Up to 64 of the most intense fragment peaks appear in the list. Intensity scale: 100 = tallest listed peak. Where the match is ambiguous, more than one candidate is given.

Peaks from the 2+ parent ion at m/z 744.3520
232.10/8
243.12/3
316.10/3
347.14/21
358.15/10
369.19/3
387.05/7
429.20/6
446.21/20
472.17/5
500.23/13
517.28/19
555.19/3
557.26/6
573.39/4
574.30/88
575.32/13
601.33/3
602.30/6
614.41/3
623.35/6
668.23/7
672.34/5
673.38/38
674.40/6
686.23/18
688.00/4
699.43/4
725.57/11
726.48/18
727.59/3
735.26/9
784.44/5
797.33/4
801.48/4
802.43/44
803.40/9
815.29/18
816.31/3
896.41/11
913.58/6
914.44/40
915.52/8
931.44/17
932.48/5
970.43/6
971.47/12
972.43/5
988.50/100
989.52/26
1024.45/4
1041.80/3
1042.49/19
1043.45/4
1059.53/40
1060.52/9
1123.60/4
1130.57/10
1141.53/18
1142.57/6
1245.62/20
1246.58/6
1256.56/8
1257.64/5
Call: IEDAAGEEVGAVDGR
Estimated probability: 99%
Elemental formula: C60H98N18O26 | Monoisotopic mass: 1486.6900 Da | Precursor mass error: -0.3 ppm | Matched intensity: 89% | Cleavages seen: 13 of 14 | Species: Haloferax volcanii | Precursor neutral mass: 1486.689 Da | Residues the ladder does not order: G14-R15
Peak annotations: 988.50 y10, 574.30 y6, 802.43 y8, 914.44 b9, 1059.53 y11, 673.38 y7, 989.52 y10 isotope, 347.14 y3, 1245.62 y13, 446.21 y4, 517.28 y5, 1042.49 b11, 686.23 b7, 815.29 b8, 1141.53 b12, 931.44 y9, 575.32 y6 isotope, 500.23 b5, 971.47 b10, 896.41 b9-H2O, 358.15 b3, 1130.57 y12, 735.26 precursor-H2O++, 1060.52 y11 isotope, 803.40 y8 isotope, 1256.56 b13, 915.52 b9 isotope, 232.10 y2, 668.23 b7-H2O, 913.58 y9-H2O, 1246.58 y13 isotope, 1142.57 b12 isotope, 970.43 y10-H2O, 674.40 y7 isotope, 623.35 y13++, 972.43 b10 isotope, 472.17 a5, 932.48 y9 isotope, 784.44 y8-H2O, 1257.64 b13 isotope, 1024.45 b11-H2O, 1043.45 b11 isotope, 797.33 b8-H2O, 1123.60 b12-H2O, 688.00 y14++, 243.12 b2, 816.31 b8 isotope

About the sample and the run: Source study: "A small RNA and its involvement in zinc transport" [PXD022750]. The sample is from Haloferax volcanii. Sample conditions: strain: H66; genotype: wild type; material: cells; extract: cytosolic fraction; medium: Hv-Ca medium with uracil; time: exponential phase (OD650 0.6-0.74). The protease here was trypsin. Fragmentation: CID; instrument: LTQ Orbitrap Velos. Low-resolution MS/MS; allow 0.5 m/z on fragment masses.